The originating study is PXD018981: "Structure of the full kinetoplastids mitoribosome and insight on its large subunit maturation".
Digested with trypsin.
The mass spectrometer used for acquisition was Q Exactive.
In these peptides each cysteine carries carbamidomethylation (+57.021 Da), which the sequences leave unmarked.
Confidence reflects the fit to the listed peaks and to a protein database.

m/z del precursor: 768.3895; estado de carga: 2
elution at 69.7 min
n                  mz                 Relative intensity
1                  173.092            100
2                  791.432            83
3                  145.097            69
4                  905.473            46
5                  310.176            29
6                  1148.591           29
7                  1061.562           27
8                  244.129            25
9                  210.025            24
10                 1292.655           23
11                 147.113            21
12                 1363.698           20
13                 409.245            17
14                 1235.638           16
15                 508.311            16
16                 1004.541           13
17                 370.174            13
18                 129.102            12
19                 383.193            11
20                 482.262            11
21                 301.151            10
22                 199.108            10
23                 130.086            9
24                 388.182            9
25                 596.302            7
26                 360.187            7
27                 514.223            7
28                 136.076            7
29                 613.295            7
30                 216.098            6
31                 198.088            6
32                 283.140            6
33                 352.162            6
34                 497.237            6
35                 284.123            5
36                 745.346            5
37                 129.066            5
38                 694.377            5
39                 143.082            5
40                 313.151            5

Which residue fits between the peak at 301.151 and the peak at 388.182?
That is a gap of 87.031, so it matches serine (S) (residue mass 87.032).

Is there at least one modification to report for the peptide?
Negative.

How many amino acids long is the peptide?
It contains 16 residues.

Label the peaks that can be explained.
147.113 = y1 +K | 310.176 = y2 +Y | 409.245 = y3 +V | 508.311 = y4 +V | 694.377 = y6 +GE | 791.432 = y7 +P | 905.473 = y8 +N | 1004.541 = y9 +V | 1061.562 = y10 +G | 1148.591 = y11 +S | 1235.638 = y12 +S | 1292.655 = y13 +G | 1363.698 = y14 +A | 173.092 = b2 +TA | 244.129 = b3 +A | 301.151 = b4 +G | 388.182 = b5 +S | 745.346 = b9 | 129.102 = y1-H2O | 130.086 = y1-NH3 | 283.140 = b4-H2O | 370.174 = b5-H2O | 514.223 = b7-H2O | 613.295 = b8-H2O | 145.097 = a2 | 360.187 = a5 | 129.066 = internal AG | 143.082 = internal AA | 198.088 = internal AGS-H2O | 216.098 = internal AGS | 284.123 = internal PGE | 383.193 = internal PGEV | 482.262 = internal PGEVV | 136.076 = Y immonium

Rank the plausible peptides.
* TAAGSSGVNPGEVVYK (prob. 99%)

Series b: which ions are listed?
b2, b3, b4, b5 and b9.

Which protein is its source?
Uncharacterized protein (LtaPh_3307500, A0A640KQZ2, Leishmania tarentolae), residues 107 to 122.